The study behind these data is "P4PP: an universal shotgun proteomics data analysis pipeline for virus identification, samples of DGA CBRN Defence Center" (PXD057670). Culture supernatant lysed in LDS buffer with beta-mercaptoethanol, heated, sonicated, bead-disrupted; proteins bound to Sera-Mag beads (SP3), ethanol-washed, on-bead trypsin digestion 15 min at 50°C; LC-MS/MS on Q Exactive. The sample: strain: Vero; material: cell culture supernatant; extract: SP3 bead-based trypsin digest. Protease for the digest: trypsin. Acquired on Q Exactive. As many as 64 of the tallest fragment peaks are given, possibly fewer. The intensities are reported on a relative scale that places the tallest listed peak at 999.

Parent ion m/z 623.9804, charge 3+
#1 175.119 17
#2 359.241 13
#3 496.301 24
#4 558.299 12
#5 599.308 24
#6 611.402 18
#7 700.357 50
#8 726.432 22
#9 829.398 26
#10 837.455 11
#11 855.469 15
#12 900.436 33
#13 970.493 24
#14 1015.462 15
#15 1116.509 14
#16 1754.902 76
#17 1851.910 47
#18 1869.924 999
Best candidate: DGTRKPVTDAETCHLAR - 75%; anything else - 25%
Assignments: 175.119 (y1), 359.241 (y3), 496.301 (y4), 599.308 (y5), 700.357 (y6), 829.398 (y7), 900.436 (y8), 1015.462 (y9), 1116.509 (y10), 1754.902 (y16), 558.299 (b5), 855.469 (b8), 970.493 (b9), 837.455 (b8-H2O), 1869.924 (parent)